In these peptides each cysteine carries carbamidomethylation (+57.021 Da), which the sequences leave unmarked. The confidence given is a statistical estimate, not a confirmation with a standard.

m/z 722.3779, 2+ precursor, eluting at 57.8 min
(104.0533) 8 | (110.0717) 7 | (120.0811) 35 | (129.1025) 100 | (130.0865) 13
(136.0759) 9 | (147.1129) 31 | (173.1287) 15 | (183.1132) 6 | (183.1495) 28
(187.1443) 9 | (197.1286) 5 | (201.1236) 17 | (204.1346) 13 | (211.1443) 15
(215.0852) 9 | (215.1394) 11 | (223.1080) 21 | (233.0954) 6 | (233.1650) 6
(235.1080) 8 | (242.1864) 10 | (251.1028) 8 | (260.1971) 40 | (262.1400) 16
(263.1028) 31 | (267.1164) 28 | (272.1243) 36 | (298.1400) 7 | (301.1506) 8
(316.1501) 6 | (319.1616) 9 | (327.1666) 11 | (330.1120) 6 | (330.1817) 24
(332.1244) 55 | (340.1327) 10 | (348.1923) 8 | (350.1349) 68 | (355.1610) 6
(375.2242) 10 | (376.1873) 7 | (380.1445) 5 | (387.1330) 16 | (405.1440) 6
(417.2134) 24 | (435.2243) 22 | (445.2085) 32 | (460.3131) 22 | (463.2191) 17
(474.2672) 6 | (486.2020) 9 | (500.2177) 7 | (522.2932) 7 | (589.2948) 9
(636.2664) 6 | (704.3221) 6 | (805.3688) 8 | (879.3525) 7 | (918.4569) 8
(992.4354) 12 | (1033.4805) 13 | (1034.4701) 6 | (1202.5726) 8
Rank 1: LKPILDQGMEN[+0.9840]GK (prob. 90%)
Calculated monoisotopic mass: 1442.7439 Da; Error: -1.8 ppm; Intensity explained: 22%; Bond coverage: 7 of 12; From protein: Uroporphyrinogen decarboxylase (hemE, P67419); Taxon: Staphylococcus aureus; Measured neutral mass: 1442.741 Da; Residues the ladder does not order: L1-K2, P3-I4, D6-Q7, G8-E10
Matched peaks:
(104.0533) 8 (imm(M)) | (110.0717) 7 (none) | (120.0811) 35 (none) | (129.1025) 100 (y1-H2O) | (130.0865) 13 (y1-NH3)
(136.0759) 9 (none) | (147.1129) 31 (y1) | (173.1287) 15 (none) | (183.1132) 6 (none) | (183.1495) 28 (none)
(187.1443) 9 (none) | (197.1286) 5 (none) | (201.1236) 17 (none) | (204.1346) 13 (y2) | (211.1443) 15 (none)
(215.0852) 9 (none) | (215.1394) 11 (none) | (223.1080) 21 (none) | (233.0954) 6 (none) | (233.1650) 6 (none)
(235.1080) 8 (none) | (242.1864) 10 (b2) | (251.1028) 8 (none) | (260.1971) 40 (none) | (262.1400) 16 (none)
(263.1028) 31 (none) | (267.1164) 28 (none) | (272.1243) 36 (none) | (298.1400) 7 (none) | (301.1506) 8 (y3-H2O)
(316.1501) 6 (none) | (319.1616) 9 (y3) | (327.1666) 11 (none) | (330.1120) 6 (none) | (330.1817) 24 (none)
(332.1244) 55 (none) | (340.1327) 10 (none) | (348.1923) 8 (none) | (350.1349) 68 (none) | (355.1610) 6 (none)
(375.2242) 10 (none) | (376.1873) 7 (none) | (380.1445) 5 (none) | (387.1330) 16 (none) | (405.1440) 6 (none)
(417.2134) 24 (none) | (435.2243) 22 (none) | (445.2085) 32 (none) | (460.3131) 22 (none) | (463.2191) 17 (none)
(474.2672) 6 (none) | (486.2020) 9 (none) | (500.2177) 7 (none) | (522.2932) 7 (none) | (589.2948) 9 (none)
(636.2664) 6 (y6) | (704.3221) 6 (none) | (805.3688) 8 (none) | (879.3525) 7 (y8) | (918.4569) 8 (none)
(992.4354) 12 (y9) | (1033.4805) 13 (none) | (1034.4701) 6 (none) | (1202.5726) 8 (y11)

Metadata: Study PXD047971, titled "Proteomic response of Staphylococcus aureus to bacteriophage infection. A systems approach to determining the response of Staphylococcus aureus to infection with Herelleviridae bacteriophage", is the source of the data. Species sampled: Staphylococcus aureus. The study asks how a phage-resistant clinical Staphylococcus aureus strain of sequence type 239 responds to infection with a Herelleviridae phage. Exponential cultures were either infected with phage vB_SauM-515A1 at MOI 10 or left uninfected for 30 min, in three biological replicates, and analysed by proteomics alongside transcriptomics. Sample details: strain: SA191REV (sequence type 239); material: cells; medium: LB. The protein sample was treated with trypsin for digestion. Acquired on Q Exactive HF.